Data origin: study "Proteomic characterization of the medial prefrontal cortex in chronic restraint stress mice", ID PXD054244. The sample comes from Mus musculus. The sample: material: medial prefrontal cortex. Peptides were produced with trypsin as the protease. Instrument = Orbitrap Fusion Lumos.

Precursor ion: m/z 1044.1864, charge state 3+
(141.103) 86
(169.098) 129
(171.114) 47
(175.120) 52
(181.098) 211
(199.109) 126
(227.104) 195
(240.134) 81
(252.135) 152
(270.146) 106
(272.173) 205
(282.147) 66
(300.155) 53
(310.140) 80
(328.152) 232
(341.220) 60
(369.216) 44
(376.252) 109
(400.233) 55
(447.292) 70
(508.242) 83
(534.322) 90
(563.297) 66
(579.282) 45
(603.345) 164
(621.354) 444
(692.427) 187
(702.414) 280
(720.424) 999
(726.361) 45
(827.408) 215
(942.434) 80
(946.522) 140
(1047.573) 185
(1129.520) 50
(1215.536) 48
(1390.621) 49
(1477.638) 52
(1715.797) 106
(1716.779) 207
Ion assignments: 175.120 y1; 272.173 y2; 400.233 y3; 563.297 y4; 726.361 y5; 827.408 y6; 942.434 y7; 1215.536 y9; 376.252 b1; 447.292 b2; 534.322 b3; 621.354 b4; 720.424 b5; 946.522 b7; 1047.573 b8; 603.345 b4-18; 702.414 b5-18; 692.427 a5; 141.103 int PA-28; 169.098 int PA; 171.114 int AV; 181.098 int TP-18; 199.109 int TP; 227.104 int PE; 240.134 int PAA; 252.135 int PTA-18; 270.146 int PTA; 282.147 int TPT-18; 300.155 int TPT; 310.140 int PET-18; 328.152 int PET; 369.216 int PTAV
Interpretation: [TMTpro]-AASSVPETPTAVPAASSSSWDTYYQPR
Confidence: 99%
Modifications: a TMTpro tag on the N-terminus; Formula: C132[13C]7H209N33[15N]2O47; Calculated monoisotopic mass: 3129.5216 Da; Cleavages seen: 15 of 26; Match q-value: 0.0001; Source protein: Phosphatidylserine lipase ABHD16A (Abhd16a, Q9Z1Q2); Measured neutral mass: 3129.537 Da; Order taken from the database: P6-E7, P9-S18, S19-W20